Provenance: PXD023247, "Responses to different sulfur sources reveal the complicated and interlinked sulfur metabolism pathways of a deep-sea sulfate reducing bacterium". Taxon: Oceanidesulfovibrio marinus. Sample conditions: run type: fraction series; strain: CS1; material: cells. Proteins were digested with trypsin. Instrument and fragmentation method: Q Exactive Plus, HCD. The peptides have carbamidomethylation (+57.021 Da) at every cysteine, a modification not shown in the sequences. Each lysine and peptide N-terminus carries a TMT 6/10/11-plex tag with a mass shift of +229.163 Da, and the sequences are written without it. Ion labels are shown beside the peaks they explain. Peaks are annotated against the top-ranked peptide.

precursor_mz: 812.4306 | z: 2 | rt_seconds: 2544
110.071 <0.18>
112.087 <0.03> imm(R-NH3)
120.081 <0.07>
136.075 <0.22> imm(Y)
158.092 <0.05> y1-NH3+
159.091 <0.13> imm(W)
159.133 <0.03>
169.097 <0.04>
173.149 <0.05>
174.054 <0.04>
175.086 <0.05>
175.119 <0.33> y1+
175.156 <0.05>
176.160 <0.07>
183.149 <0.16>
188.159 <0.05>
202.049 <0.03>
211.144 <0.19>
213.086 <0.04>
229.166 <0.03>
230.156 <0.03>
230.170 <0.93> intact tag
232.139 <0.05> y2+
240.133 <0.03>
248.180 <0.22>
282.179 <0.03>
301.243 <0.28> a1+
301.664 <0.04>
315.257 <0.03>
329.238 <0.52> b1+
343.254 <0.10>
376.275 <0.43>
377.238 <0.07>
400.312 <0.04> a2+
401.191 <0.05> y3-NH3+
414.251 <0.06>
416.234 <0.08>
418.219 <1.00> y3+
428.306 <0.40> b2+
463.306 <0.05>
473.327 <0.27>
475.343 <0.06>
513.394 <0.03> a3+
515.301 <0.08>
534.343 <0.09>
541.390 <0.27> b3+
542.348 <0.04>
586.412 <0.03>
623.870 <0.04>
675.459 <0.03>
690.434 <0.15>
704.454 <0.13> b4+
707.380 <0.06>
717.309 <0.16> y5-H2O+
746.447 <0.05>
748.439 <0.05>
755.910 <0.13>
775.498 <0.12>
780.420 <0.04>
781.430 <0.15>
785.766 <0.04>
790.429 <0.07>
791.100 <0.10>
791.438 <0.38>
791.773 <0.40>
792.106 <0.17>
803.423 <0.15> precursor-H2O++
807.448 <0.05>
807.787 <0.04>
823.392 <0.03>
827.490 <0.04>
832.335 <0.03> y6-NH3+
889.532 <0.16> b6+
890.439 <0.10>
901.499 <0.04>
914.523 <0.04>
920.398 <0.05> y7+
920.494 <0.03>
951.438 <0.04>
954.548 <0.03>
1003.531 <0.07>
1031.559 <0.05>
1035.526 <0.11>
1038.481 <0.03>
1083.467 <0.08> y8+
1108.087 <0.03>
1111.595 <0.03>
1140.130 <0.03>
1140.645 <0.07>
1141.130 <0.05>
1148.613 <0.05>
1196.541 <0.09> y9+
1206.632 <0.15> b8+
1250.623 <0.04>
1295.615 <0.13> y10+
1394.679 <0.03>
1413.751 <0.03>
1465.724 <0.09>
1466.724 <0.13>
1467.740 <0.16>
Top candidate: VVIYANW[Oxidation]DWGR (75%); something else (25%)
Precursor neutral mass: 1622.847 Da